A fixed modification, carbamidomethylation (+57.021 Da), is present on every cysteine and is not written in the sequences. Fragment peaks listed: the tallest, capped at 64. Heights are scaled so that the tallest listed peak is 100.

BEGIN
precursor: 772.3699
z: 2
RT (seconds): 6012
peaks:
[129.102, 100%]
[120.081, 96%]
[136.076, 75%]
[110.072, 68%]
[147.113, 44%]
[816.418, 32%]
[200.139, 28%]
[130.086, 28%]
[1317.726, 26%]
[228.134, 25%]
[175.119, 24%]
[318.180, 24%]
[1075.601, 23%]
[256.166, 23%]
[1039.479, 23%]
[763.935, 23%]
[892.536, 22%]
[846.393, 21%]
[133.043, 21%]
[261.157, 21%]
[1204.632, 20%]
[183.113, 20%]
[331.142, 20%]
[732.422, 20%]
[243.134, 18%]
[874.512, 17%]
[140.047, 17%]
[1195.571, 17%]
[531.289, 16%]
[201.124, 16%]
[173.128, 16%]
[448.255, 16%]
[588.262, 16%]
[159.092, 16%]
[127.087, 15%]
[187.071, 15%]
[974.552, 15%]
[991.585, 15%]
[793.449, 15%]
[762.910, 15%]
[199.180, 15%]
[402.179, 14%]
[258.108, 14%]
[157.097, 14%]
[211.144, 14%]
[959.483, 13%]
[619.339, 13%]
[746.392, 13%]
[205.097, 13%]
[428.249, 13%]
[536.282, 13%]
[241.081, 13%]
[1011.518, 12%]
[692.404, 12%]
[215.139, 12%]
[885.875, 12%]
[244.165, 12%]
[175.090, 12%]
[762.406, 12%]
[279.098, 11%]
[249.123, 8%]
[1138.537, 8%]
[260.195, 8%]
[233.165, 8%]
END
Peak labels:
m/z 147.113: y1
m/z 261.157: y2
m/z 536.282: y4
m/z 1011.518: y9
m/z 331.142: b3
m/z 402.179: b4
m/z 129.102: y1-H2O
m/z 130.086: y1-NH3
m/z 1195.571: y11-H2O
m/z 175.090: a2
m/z 120.081: Imm-F
Proposed sequence: AMQAMSGFAIQFNK
How sure: 90%
PTMs: none; Precursor mass error: -4.6 ppm; From protein: AP complex subunit beta (NEMVEDRAFT_v1g190491, A7SJK8); Residues: 748-761; Species: Nematostella vectensis; Precursor neutral mass: 1542.725 Da

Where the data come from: The biological source of the sample is Nematostella vectensis. The proteins underwent trypsin digestion. Instrument: Q Exactive (fragmentation by HCD).